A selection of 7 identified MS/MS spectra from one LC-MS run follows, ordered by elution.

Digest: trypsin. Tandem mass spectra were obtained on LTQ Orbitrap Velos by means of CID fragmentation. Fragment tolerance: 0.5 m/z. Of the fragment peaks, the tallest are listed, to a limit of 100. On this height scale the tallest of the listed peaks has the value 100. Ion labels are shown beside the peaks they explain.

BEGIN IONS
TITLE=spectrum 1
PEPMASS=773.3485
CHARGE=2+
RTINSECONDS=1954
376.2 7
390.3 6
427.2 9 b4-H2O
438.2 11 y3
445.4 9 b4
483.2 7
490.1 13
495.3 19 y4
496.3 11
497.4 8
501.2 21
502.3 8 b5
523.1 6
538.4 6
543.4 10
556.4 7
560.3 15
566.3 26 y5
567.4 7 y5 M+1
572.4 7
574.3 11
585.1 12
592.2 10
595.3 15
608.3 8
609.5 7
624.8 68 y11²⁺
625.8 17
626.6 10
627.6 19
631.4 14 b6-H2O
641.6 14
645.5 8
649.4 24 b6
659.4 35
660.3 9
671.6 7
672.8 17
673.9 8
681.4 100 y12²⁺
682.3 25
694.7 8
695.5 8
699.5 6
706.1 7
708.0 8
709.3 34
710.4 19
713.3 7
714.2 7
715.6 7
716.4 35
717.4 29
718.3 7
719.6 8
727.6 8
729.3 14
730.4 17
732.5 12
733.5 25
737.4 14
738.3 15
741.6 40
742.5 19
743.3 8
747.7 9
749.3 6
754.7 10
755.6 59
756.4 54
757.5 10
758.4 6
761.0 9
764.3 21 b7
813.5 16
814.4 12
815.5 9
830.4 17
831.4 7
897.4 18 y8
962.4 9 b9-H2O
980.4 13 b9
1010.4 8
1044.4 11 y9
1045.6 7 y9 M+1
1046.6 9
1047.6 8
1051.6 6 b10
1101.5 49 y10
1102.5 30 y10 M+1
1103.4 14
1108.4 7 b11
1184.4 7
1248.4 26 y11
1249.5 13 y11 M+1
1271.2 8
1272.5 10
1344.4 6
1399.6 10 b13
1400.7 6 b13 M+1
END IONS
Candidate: ALIM(ox)GM(ox)DSEAGYQK, 0.99

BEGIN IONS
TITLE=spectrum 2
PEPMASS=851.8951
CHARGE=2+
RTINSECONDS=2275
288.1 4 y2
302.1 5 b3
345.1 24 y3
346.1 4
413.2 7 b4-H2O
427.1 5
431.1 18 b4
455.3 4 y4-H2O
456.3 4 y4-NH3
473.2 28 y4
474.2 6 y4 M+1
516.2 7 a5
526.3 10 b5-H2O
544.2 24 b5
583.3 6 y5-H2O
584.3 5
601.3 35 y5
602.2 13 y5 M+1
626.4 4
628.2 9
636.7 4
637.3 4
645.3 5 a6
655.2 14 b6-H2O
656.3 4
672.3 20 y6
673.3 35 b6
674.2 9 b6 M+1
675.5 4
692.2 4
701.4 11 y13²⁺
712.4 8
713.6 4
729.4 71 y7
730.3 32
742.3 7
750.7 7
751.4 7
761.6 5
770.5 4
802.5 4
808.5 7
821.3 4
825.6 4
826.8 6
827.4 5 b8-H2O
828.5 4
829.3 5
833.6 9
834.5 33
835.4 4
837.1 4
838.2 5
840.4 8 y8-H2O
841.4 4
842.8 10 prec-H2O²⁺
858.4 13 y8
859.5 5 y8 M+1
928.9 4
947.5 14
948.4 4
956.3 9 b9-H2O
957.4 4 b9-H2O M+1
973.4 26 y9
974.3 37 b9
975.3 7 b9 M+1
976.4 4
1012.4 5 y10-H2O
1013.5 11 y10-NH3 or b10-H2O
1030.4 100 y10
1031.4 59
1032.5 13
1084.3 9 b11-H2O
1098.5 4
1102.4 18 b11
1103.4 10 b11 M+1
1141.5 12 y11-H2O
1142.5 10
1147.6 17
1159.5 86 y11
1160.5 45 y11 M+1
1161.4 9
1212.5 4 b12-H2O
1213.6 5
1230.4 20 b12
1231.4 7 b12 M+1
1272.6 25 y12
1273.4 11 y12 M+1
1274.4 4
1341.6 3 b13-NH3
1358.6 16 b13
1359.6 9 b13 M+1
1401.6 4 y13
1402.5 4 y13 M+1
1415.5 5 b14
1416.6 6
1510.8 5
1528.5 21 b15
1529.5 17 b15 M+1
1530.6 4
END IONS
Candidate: SDVEIEGDEGAQQGIR, 0.99

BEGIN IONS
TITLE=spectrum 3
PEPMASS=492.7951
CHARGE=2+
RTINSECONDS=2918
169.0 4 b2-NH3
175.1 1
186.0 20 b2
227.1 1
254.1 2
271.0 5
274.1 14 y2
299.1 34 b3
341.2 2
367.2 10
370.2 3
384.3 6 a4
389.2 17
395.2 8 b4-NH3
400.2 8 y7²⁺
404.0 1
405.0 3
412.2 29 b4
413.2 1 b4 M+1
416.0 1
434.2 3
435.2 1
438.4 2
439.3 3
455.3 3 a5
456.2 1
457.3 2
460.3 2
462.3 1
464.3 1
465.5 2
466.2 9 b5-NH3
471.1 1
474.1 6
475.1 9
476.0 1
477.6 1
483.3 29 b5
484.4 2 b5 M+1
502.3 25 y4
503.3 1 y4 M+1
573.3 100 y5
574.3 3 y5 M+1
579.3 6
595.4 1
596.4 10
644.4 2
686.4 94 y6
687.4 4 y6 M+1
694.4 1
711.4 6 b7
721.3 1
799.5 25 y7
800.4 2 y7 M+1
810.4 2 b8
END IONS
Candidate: QGLLAEVVR, 0.98

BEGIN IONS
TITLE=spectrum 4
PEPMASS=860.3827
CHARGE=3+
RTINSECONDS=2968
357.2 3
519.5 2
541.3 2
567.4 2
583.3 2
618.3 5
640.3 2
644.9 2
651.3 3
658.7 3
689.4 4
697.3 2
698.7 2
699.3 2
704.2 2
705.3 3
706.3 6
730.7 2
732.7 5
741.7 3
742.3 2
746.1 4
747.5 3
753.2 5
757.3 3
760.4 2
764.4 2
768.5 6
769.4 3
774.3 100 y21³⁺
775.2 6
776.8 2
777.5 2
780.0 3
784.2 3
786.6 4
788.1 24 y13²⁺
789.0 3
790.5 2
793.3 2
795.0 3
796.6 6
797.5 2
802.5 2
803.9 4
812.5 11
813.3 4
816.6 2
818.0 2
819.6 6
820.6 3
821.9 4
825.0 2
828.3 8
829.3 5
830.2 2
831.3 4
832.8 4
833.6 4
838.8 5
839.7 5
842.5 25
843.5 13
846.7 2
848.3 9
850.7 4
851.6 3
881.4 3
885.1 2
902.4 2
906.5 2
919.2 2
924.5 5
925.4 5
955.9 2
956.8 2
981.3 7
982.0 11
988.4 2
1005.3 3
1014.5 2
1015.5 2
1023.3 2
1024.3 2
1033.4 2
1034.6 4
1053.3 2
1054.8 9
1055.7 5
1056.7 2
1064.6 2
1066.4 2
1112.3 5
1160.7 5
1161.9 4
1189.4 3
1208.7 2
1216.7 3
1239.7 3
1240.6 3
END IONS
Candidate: SGDPNM(ox)GGSSVPTHWEPYTLESSK, 0.99

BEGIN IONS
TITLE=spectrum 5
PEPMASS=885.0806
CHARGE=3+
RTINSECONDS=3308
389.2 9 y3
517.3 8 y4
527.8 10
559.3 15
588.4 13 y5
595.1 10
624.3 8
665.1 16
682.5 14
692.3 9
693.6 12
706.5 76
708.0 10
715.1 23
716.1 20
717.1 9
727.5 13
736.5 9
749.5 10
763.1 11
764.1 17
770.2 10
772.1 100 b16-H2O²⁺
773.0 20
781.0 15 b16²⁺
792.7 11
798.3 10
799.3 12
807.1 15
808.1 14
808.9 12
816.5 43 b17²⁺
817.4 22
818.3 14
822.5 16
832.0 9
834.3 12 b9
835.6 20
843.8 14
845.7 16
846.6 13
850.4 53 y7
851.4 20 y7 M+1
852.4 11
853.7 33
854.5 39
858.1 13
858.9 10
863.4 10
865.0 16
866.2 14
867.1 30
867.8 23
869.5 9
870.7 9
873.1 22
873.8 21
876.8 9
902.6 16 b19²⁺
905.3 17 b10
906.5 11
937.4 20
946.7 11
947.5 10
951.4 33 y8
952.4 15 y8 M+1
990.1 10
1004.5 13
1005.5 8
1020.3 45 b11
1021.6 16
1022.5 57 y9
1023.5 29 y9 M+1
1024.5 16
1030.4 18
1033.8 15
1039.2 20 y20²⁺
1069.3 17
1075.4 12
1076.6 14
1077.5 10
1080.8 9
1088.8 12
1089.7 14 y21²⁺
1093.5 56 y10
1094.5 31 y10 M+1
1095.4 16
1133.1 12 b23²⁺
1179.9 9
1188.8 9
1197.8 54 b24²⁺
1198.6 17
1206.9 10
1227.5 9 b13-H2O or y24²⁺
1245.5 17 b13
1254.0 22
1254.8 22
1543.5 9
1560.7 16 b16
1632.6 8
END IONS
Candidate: EAAGFTGEAADPQTTIAATDM(ox)AQELK, 0.99

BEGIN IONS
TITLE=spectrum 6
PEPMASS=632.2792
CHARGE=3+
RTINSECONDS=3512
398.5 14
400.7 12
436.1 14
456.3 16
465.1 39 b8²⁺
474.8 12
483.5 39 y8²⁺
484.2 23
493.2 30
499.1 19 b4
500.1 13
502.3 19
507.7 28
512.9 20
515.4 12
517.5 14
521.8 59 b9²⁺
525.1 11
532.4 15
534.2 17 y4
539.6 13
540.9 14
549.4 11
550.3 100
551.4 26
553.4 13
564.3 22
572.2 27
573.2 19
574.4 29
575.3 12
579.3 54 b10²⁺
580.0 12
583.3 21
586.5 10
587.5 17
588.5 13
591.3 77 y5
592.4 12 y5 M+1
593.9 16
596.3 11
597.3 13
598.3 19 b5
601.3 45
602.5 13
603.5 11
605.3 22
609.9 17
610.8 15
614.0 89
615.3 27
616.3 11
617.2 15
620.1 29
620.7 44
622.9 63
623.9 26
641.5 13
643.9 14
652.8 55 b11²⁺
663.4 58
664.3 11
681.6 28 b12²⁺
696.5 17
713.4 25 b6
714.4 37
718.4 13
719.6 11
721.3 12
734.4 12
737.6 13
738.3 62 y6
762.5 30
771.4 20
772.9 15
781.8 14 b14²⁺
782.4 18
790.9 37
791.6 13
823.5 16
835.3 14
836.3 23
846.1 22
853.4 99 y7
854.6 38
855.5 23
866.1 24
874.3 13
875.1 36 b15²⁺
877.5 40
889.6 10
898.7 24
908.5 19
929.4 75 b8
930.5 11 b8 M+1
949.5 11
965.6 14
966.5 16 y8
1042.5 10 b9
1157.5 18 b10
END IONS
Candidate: DHM(ox)VVDSELDFGNSWK, 0.98

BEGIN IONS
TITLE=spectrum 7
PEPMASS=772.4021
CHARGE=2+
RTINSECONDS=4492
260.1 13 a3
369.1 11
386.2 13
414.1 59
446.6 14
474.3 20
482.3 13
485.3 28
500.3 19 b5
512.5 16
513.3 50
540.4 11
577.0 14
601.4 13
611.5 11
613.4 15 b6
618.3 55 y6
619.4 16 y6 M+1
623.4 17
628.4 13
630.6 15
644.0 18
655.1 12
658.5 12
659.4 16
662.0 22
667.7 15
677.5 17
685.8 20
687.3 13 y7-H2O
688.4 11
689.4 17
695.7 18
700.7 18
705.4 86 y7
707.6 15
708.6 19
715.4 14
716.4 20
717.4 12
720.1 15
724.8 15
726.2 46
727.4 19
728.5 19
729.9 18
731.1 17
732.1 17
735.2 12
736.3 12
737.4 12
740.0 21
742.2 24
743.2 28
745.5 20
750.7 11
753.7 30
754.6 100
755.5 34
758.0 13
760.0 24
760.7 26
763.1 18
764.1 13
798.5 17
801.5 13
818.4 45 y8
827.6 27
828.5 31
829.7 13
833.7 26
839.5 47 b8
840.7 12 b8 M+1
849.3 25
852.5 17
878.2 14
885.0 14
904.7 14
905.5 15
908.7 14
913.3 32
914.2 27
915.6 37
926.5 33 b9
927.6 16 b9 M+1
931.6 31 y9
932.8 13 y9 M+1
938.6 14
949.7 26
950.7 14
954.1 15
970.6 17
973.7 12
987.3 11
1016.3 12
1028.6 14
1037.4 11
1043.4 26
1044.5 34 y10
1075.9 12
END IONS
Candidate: DGDLVLILSGDNANK, 0.99